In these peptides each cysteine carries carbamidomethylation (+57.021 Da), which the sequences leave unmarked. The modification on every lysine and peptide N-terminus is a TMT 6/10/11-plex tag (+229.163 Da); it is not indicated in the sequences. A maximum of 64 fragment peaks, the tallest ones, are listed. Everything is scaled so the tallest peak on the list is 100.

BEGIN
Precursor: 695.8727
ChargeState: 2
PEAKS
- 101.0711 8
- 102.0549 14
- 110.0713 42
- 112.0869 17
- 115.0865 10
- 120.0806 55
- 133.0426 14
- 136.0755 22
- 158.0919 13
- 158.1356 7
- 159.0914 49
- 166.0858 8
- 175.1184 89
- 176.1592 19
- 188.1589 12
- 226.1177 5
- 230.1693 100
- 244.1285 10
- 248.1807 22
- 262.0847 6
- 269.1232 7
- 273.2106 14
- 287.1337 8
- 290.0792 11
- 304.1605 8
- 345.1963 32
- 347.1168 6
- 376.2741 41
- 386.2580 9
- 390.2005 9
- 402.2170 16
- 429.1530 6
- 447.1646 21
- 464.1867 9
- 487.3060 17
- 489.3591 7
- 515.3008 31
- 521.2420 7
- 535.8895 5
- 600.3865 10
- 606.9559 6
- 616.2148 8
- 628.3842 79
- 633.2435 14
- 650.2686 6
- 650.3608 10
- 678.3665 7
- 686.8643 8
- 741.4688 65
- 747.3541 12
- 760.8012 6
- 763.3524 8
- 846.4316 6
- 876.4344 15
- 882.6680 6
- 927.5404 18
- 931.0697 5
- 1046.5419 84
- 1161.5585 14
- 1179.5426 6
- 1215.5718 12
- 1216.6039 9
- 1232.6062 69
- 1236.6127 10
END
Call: DGLLLWCQ(deam)R (confident, 99%)
Modified residues: deamidation on Q8
Monoisotopic mass: 1389.7278 Da
Mass error: +2.2 ppm
Intensity explained: 59%
Bond coverage: 8 of 8
Protein match: Alpha actinin (NEMVEDRAFT_v1g206855, A7S4X0)
Position in protein: 144-152
Protein's organism: Nematostella vectensis
Order not fixed by the main ion series: none
Ion assignments:
- 112.0869: immonium R-NH3
- 133.0426: immonium C(cam)
- 158.0919: y1-NH3+
- 159.0914: immonium W
- 175.1184: y1+
- 230.1693: tag ion
- 262.0847: internal-CQ(deam)-CO
- 287.1337: y2-NH3+
- 290.0792: internal-CQ(deam)
- 304.1605: y2+
- 345.1963: b1+
- 347.1168: internal-WC
- 402.2170: b2+
- 447.1646: y3-NH3+
- 464.1867: y3+
- 487.3060: a3+
- 515.3008: b3+
- 600.3865: a4+
- 628.3842: b4+
- 633.2435: y4-NH3+
- 650.2686: y4+
- 686.8643: precursor-H2O++
- 741.4688: b5+
- 763.3524: y5+
- 876.4344: y6+
- 927.5404: b6+
- 1046.5419: y8+

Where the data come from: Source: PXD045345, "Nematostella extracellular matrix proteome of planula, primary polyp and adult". The origin of the sample is Nematostella vectensis. Conditions of this sample: material: decellularized mesoglea (extracellular matrix). The proteins underwent trypsin digestion. Which instrument? Q Exactive.